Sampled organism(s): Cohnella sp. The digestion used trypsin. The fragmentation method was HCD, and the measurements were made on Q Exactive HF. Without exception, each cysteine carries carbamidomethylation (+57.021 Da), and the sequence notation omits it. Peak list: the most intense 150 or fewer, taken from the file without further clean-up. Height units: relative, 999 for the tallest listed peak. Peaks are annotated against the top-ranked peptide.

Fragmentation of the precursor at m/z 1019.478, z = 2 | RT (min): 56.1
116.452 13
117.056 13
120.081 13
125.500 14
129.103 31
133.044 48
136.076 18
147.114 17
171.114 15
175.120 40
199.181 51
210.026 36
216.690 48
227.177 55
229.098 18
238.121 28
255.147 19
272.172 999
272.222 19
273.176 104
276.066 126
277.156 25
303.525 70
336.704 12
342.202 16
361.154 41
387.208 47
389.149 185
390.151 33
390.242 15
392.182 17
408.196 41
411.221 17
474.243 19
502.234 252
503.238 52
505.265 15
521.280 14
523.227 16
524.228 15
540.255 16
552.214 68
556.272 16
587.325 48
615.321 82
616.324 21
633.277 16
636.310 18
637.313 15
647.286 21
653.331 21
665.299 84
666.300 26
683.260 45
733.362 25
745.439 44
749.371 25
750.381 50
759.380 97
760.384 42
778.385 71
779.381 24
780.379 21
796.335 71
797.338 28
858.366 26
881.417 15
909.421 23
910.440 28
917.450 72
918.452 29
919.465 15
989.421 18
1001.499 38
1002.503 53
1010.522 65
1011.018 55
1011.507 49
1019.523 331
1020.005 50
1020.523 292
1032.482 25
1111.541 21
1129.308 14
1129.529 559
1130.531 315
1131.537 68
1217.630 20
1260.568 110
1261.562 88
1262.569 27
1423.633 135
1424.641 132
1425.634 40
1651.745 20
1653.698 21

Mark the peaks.
| m/z | ion |
|---|---|
| 175.120 | y_1 |
| 272.172 | y_2 |
| 759.380 | y_7 |
| 917.450 | y_9 |
| 1032.482 | y_10 |
| 1129.529 | y_11 |
| 1260.568 | y_12 |
| 1423.633 | y_13 |
| 227.177 | b_2 |
| 387.208 | b_3 |
| 502.234 | b_4 |
| 615.321 | b_5 |
| 778.385 | b_6 |
| 909.421 | b_7 |
| 1651.745 | b_15 |
| 255.147 | y_2-NH3 |
| 556.272 | y_11-H2O(2+) |
| 199.181 | a_2 |
| 474.243 | a_4 |
| 587.325 | a_5 |
| 276.066 | internal-CD |
| 277.156 | internal-IY |
| 389.149 | internal-ICD |
| 392.182 | internal-DIY |
| 408.196 | internal-IYM |
| 523.227 | internal-DIYM |
| 552.214 | internal-CDIY |
| 120.081 | immonium F |
| 133.044 | immonium C(cam) |
| 136.076 | immonium Y |
| 273.176 | y_2 M+1 |
| 390.151 | internal-ICD M+1 |
| 503.238 | b_4 M+1 |
| 616.324 | b_5 M+1 |
| 760.384 | y_7 M+1 |
| 779.381 | b_6 M+1 |
| 780.379 | b_6 M+2 |
| 918.452 | y_9 M+1 |
| 1130.531 | y_11 M+1 |
| 1131.537 | y_11 M+2 |
| 1261.562 | y_12 M+1 |
| 1262.569 | y_12 M+2 |
| 1424.641 | y_13 M+1 |
| 1425.634 | y_13 M+2 |

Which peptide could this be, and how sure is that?
LICDIYMPDGTPFAGDPR
Match confidence: 0.99

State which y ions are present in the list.
y1, y2, y7, y9, y10, y11, y12 and y13.

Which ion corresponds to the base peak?
The peak at m/z 272.172 comes from y_2, that is, the last 2 residues (PR), charge 1+.

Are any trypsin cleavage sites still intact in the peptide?
It has none.

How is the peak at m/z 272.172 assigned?
m/z 272.172: y_2, the last 2 residues (PR), charge 1+.